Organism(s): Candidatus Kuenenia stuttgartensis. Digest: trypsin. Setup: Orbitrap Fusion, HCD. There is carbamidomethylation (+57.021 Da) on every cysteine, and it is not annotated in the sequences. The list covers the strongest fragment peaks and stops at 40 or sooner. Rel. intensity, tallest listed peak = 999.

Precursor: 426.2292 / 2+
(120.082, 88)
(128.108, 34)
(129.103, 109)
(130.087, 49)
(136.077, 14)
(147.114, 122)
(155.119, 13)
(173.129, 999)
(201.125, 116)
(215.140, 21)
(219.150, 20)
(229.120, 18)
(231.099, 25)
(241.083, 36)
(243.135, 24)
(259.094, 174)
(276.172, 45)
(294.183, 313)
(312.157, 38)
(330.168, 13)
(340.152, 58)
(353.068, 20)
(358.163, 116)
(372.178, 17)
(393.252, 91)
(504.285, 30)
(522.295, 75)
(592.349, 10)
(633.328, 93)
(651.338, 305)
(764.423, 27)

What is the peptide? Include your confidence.
SLEEVFK (prob. 0.99)

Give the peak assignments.
y1 at 147.114 | y2 at 294.183 | y3 at 393.252 | y4 at 522.295 | y5 at 651.338 | y6 at 764.423 | b2 at 201.125 | b3 at 330.168 | y1-H2O at 129.103 | y1-NH3 at 130.087 | y2-H2O at 276.172 | y4-H2O at 504.285 | y5-H2O at 633.328 | b3-H2O at 312.157 | a2 at 173.129 | internal LE-CO at 215.140 | internal EV at 229.120 | internal EE-CO at 231.099 | internal EE-H2O at 241.083 | internal LE at 243.135 | internal EE at 259.094 | internal EEV-H2O at 340.152 | internal EEV at 358.163 | internal LEE at 372.178 | imm F at 120.082

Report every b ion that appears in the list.
b2 and b3.

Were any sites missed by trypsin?
No.

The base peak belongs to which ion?
For m/z 173.129, the assignment is a2: the first 2 residues (SL), charge 1+, minus CO.